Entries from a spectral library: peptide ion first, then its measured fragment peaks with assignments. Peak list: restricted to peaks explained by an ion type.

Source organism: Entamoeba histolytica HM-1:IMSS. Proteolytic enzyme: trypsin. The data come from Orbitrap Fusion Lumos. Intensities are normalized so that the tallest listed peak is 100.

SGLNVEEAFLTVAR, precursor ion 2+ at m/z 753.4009
171.1129 4 GL internal
173.1284 25 TV-CO internal
175.1187 18 y1
186.1236 15 NV-CO internal
201.1234 16 TV internal
214.1189 8 NV internal
215.1393 5 LT internal
228.1344 13 LN internal
229.1182 4 VE internal
240.1345 12 b3-H2O
246.1560 6 y2
258.1447 19 b3
285.1556 6 GLN internal
345.2245 4 y3
355.1615 8 b4-NH3
372.1880 20 b4
443.2619 5 a5
446.2722 10 y4
454.2311 9 b5-NH3
471.2573 10 b5
559.3562 10 y5
706.4232 23 y6
777.4609 31 y7
906.5039 45 y8
1017.5360 13 y9-H2O
1035.5459 100 y9
1134.6138 31 y10
1231.6344 6 y11-NH3
1248.6587 19 y11
Assignment confidence: 99%

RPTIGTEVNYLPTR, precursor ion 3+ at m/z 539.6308
175.1190 34 y1
187.1137 9 y3^2
304.6808 6 b6-H2O^2
355.2085 7 b3
356.1924 14 y3-NH3
369.2010 11 b7-H2O^2
373.2193 83 y3
468.2922 6 b4
486.3036 36 y4
507.3064 6 b5-H2O
525.3151 10 b5
608.3512 12 b6-H2O
626.3624 15 b6
649.3676 34 y5
727.4094 15 a7
737.3883 6 b7-H2O
746.3802 11 y6-NH3
755.4019 100 b7
763.4087 47 y6
862.4798 8 y7
968.5159 26 b9
1103.5881 6 a10
1131.5862 6 b10
Assignment confidence: 99%

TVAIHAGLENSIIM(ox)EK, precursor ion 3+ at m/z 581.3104
173.1284 100 a2
201.1235 22 b2
209.1034 7 HA internal
251.1503 3 IH internal
258.1448 6 y2-H2O
276.1555 5 y2
322.1875 17 AIH internal
359.1925 7 y3-CH4SO
393.2254 7 AIHA internal
423.1911 14 y3
472.2780 8 y4-CH4SO
536.2748 20 y4
585.3589 4 y5-CH4SO
647.3436 8 y12-CH4SO^2
649.3594 6 y5
650.3618 6 b7
670.8336 4 y12-NH3^2
672.3935 3 y6-CH4SO
679.3435 10 y12^2
736.3896 9 y6
739.4047 4 y14-CH4SO^2
771.4028 5 y14^2
786.4359 4 y7-CH4SO
850.4300 4 y7
892.4869 7 b9
1006.5306 4 b10
1085.5845 4 y10-CH4SO
1093.5608 3 b11
1149.5825 6 y10
1156.6182 4 y11-CH4SO
1220.6172 5 y11
Assignment confidence: 99%